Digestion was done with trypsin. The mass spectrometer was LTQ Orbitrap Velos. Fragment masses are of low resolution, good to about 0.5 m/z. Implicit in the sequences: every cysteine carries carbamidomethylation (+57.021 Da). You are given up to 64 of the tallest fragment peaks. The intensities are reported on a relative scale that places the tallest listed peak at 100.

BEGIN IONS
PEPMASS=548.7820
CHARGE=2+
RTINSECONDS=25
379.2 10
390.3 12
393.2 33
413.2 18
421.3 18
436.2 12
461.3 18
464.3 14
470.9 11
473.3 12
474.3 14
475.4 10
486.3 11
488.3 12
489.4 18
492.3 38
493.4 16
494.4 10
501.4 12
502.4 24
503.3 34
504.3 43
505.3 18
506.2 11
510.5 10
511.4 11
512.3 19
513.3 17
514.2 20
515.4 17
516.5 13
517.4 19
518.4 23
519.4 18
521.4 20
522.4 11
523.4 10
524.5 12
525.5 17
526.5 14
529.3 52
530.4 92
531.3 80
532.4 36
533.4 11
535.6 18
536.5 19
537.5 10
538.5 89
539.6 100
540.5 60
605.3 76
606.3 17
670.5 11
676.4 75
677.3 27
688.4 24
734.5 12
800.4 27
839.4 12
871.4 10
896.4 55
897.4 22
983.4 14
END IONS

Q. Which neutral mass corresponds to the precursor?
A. It is 1095.549 Da, since (m/z − 1.00728) × 2 gives that value.

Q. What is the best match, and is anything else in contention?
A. LSGYAGSAGVSK (very strong)

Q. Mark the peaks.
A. 390.3 (y4); 421.3 (b4); 461.3 (y5); 464.3 (a5); 474.3 (b5-H2O); 492.3 (b5); 493.4 (b5 isotope); 539.6 (prec-H2O^2); 605.3 (y7); 606.3 (y7 isotope); 676.4 (y8); 677.3 (y8 isotope); 839.4 (y9); 896.4 (y10); 897.4 (y10 isotope); 983.4 (y11)

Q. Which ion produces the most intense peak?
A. Ion: prec-H2O^2. m/z: 539.6. Corresponds to the whole peptide after loss of water.

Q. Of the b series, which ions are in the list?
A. b4 and b5.

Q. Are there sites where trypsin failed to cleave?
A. No site was missed.